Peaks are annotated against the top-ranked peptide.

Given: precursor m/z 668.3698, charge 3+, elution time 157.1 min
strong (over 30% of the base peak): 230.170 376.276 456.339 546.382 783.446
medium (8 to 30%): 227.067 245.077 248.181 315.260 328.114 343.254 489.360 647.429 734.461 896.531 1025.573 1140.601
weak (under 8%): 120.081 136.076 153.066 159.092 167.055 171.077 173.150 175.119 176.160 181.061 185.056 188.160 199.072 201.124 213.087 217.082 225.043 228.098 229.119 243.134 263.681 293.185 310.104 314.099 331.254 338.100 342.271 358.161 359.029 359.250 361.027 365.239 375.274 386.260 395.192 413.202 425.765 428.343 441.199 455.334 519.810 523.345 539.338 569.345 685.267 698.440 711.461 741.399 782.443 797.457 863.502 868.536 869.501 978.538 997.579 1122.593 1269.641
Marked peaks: int. ES-H2O (199.072); int. DI-CO (201.124); int. PD (213.087); int. ES (217.082); int. ED-H2O (227.067); int. DI (229.119); whole tag (230.170); int. IE (243.134); int. ED (245.077); a1 (315.260); int. PDD (328.114); b1 (343.254); int. DIE (358.161); y1-NH3 (359.250); y1 (376.276); a2 (428.343); int. LPDD (441.199); b2 (456.339); y2 (489.360); y3 (546.382); y4 (647.429); int. PDDIED (685.267); y5 (734.461); b5 (783.446); y6 (863.502); a6 (868.536); b6 (896.531); y7 (978.538); a7 (997.579); b7 (1025.573); b8-H2O (1122.593); b8 (1140.601); b9 (1269.641)
Top candidate: (tmt)-LLPDDIEDESTGLK(tmt) (99%)
Modifications: a TMT 6/10/11-plex tag on the N-terminus and a TMT 6/10/11-plex tag on K14; Calculated monoisotopic mass: 2002.0876 Da; Precursor error: -0.0 ppm; Matched intensity: 80%; Bond coverage: 11 of 13; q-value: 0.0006; Source protein: Leukocyte elastase inhibitor (SERPINB1, P30740); Taxon: Homo sapiens; Observed mass: 2002.088 Da

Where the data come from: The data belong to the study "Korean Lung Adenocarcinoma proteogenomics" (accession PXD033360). This sample is of Homo sapiens origin. Sample details: material: lung tissue; clinical group: never-smoker lung adenocarcinoma without EGFR or ALK alteration; extract: tryptic peptides, high-pH reversed-phase fraction, global proteome; fraction: 3. The proteins underwent trypsin digestion. Precursors were fragmented using HCD; instrument: Q Exactive.